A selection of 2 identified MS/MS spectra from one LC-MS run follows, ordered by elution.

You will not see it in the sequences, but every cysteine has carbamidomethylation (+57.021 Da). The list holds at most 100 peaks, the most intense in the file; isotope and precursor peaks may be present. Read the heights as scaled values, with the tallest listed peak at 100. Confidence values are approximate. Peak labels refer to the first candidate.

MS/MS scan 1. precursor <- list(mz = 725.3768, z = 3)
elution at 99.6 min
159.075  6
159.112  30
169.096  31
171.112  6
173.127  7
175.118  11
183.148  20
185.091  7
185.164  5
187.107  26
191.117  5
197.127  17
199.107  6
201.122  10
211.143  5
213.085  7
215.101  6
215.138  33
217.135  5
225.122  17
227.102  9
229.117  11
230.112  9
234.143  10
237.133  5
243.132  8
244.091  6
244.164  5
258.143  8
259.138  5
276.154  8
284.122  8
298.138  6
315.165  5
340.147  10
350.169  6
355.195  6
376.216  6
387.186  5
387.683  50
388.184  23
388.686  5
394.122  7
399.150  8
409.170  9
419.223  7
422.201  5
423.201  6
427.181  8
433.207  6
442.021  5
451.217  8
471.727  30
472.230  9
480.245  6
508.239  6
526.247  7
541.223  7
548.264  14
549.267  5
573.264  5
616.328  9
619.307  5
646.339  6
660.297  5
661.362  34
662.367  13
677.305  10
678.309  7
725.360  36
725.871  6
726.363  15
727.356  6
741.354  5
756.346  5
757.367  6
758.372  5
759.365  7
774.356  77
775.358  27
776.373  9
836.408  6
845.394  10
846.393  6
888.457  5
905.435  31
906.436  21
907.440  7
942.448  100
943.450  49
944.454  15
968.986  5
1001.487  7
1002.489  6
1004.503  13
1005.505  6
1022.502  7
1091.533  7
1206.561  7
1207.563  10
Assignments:
942.45 y10
774.36 y8
387.68 y8 2+
943.45 y10 isotope
169.10 b2-H2O
471.73 y10 2+
159.11 a2
775.36 y8 isotope
187.11 b2
388.18 y8 2+ isotope
183.15 PI-CO internal
944.45 y10 2nd isotope
548.26 y6
1004.50 b9-NH3
229.12 ID internal
201.12 ID-CO internal
845.39 y9
677.31 y7
234.14 y2
227.10 PE internal
472.23 y10 2+ isotope
230.11 AAS internal
616.33 b11 2+
399.15 PEGD internal
284.12 PEG internal
451.22 b4
678.31 y7 isotope
541.22 PEGDAA internal
185.09 DP-CO internal
213.09 DP internal
298.14 APE internal
199.11 PE-CO internal
244.09 GDA internal
846.39 y9 isotope
423.20 y9 2+
376.22 y4
350.17 b3
159.08 AS internal
433.21 b4-H2O
1005.51 b9-NH3 isotope
211.14 PI internal
388.69 y8 2+ 2nd isotope
756.35 y8-H2O
549.27 y6 isotope
Possible identities:
#1 SVYTRSVIDPIPAPEGDAASK selected as M+1 (99%)
PTMs: none
Chemical formula: C95H153N25O33
Protein match: non-specific serine/threonine protein kinase (PAK2, A0A671VCP9)

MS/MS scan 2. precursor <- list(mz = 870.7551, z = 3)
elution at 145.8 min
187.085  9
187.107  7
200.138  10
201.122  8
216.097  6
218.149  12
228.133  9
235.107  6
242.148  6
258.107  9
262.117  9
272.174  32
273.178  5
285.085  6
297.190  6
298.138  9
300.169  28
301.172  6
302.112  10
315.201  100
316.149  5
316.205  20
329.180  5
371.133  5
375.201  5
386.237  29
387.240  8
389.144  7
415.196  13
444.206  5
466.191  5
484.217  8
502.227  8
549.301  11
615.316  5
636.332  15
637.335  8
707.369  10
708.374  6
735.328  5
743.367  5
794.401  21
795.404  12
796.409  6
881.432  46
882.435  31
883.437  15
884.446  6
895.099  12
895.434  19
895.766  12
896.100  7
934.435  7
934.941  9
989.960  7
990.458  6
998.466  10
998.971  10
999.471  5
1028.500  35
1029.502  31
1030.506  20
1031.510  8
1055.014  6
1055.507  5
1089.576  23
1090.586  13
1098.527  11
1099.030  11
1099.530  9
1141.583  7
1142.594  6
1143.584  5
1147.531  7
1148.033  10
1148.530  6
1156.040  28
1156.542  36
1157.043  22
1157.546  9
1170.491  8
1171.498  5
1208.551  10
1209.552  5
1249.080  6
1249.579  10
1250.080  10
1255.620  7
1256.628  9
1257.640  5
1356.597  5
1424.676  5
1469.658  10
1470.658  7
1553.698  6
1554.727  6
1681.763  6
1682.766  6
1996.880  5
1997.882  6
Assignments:
315.20 y3
881.43 y9
1156.54 y21 2+ isotope
1028.50 y10
272.17 a2
882.44 y9 isotope
1029.50 y10 isotope
386.24 y4
1156.04 y21 2+
300.17 b2
1157.04 y21 2+ 2nd isotope
794.40 y8
1030.51 y10 2nd isotope
316.21 y3 isotope
883.44 y9 2nd isotope
636.33 y6
415.20 b3
218.15 y2
795.40 y8 isotope
1098.53 y20 2+
1099.03 y20 2+ isotope
549.30 y5
998.47 y18 2+
1250.08 y22 2+ 2nd isotope
302.11 WD internal
998.97 y18 2+ isotope
1469.66 b12
1148.03 y21-NH3 2+ isotope
200.14 y2-H2O
1249.58 y22 2+ isotope
707.37 y7
1208.55 b10
262.12 FN internal
228.13 VQ internal
298.14 DSL-H2O internal
1099.53 y20 2+ 2nd isotope
1157.55 y21 2+ 3rd isotope
934.94 y17 2+ isotope
1256.63 y12 isotope
637.34 y6 isotope
484.22 b4-H2O
387.24 y4 isotope
502.23 b4
1031.51 y10 3rd isotope
201.12 y2-NH3
389.14 WDS internal
934.44 y17 2+
1255.62 y12
1141.58 y11
989.96 y18-NH3 2+
1470.66 b12 isotope
1147.53 y21-NH3 2+
187.11 SV internal
1055.01 y19 2+
1682.77 y15 isotope
1142.59 y11 isotope
301.17 b2 isotope
1249.08 y22 2+
990.46 y18-NH3 2+ isotope
242.15 LQ internal
216.10 QS internal
297.19 y3-H2O
708.37 y7 isotope
884.45 y9 3rd isotope
796.41 y8 2nd isotope
235.11 FS internal
1681.76 y15
1148.53 y21-NH3 2+ 2nd isotope
1257.64 y12 2nd isotope
316.15 DSL internal
273.18 a2 isotope
743.37 b6
615.32 b5
1055.51 y19 2+ isotope
466.19 SVQE(na) internal
1209.55 b10 isotope
329.18 SLQ internal
999.47 y18 2+ 2nd isotope
444.21 DSLQ internal
371.13 WDS-H2O internal
375.20 FNL internal
Possible identities:
#1 IWDSLQSVQEFNLFSSASYAPAK with a sodium ion in place of a proton (+21.982 Da) (unlocalised) (90%)

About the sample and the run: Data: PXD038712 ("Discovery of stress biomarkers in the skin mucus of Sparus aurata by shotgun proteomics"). The biological material was derived from Sparus aurata. Sample conditions: material: skin mucus; treatment: hypoxia. Protease: trypsin. The instrument was Q Exactive.